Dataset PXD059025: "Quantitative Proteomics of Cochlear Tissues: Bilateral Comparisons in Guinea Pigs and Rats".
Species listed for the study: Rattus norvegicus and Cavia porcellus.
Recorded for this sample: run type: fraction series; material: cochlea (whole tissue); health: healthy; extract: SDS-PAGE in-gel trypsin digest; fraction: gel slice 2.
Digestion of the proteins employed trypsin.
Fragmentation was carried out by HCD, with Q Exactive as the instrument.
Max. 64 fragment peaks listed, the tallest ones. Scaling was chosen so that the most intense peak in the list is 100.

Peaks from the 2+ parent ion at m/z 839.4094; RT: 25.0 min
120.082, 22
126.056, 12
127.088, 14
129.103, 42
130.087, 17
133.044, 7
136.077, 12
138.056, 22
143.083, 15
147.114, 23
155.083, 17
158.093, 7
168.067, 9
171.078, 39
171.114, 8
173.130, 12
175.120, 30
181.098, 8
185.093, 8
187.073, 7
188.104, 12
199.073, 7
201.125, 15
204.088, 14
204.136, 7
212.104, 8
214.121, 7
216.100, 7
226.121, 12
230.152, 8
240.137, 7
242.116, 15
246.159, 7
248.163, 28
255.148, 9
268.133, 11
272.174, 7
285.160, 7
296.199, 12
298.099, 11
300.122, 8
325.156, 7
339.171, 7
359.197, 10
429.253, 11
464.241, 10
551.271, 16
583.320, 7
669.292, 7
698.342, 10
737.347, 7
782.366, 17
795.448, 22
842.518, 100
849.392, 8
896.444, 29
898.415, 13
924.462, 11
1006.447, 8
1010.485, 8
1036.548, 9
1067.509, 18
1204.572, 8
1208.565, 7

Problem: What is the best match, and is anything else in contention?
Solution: ISLC[Carbamidomethyl]HGNPTFSSETK [0.99]

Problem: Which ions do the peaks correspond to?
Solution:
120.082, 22 F immonium
126.056, 12 none
127.088, 14 none
129.103, 42 y1-H2O
130.087, 17 y1-NH3
133.044, 7 C(cam) immonium
136.077, 12 none
138.056, 22 none
143.083, 15 none
147.114, 23 y1
155.083, 17 none
158.093, 7 none
168.067, 9 none
171.078, 39 none
171.114, 8 none
173.130, 12 a2
175.120, 30 none
181.098, 8 none
185.093, 8 none
187.073, 7 none
188.104, 12 none
199.073, 7 none
201.125, 15 b2
204.088, 14 none
204.136, 7 none
212.104, 8 none
214.121, 7 none
216.100, 7 none
226.121, 12 none
230.152, 8 y2-H2O
240.137, 7 none
242.116, 15 none
246.159, 7 none
248.163, 28 y2
255.148, 9 none
268.133, 11 none
272.174, 7 none
285.160, 7 none
296.199, 12 b3-H2O
298.099, 11 none
300.122, 8 none
325.156, 7 none
339.171, 7 none
359.197, 10 y3-H2O
429.253, 11 none
464.241, 10 y4
551.271, 16 y5
583.320, 7 none
669.292, 7 none
698.342, 10 y6
737.347, 7 none
782.366, 17 b7
795.448, 22 none
842.518, 100 none
849.392, 8 none
896.444, 29 y8
898.415, 13 none
924.462, 11 none
1006.447, 8 none
1010.485, 8 y9
1036.548, 9 none
1067.509, 18 y10
1204.572, 8 y11
1208.565, 7 none

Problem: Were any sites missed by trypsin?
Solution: No.

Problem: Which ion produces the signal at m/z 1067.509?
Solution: Peak m/z 1067.509 -> y10: the last 10 residues (GNPTFSSETK), charge 1+.

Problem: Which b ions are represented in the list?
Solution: b2 and b7.

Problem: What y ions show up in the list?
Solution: y1, y2, y4, y5, y6, y8, y9, y10 and y11.